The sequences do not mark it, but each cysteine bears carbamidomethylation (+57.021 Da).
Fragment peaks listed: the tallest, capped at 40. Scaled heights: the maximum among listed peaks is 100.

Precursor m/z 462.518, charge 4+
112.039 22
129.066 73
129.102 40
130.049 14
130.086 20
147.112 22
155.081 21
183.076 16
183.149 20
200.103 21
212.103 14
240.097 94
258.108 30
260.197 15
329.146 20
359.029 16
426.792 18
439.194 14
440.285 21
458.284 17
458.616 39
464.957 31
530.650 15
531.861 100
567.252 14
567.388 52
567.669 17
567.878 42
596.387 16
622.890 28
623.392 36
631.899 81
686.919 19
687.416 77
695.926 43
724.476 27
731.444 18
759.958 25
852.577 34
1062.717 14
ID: [Acetyl]-SQAGAQEAPIKKKRPPV [almost certain]
Modified residues: acetylation on the N-terminus; Calculated monoisotopic mass: 1846.0425 Da; Intensity explained: 70%; Neutral mass: 1846.043 Da
Peak labels: 129.066 internal AG, 130.049 b1+, 200.103 internal QA, 240.097 b2-H2O+, 258.108 b2+, 329.146 b3+, 426.792 y7++, 439.194 b5-H2O+, 530.650 y15+++, 531.861 y9++, 567.252 b6-H2O+, 567.388 y10++, 596.387 y5+, 622.890 y11-H2O++, 623.392 y11-NH3++, 631.899 y11++, 686.919 y12-H2O++, 687.416 y12-NH3++, 695.926 y12++, 724.476 y6+, 731.444 y13++, 759.958 y14++, 852.577 y7+, 1062.717 y9+

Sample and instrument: Organism(s): Homo sapiens. Fragment ions were generated by HCD.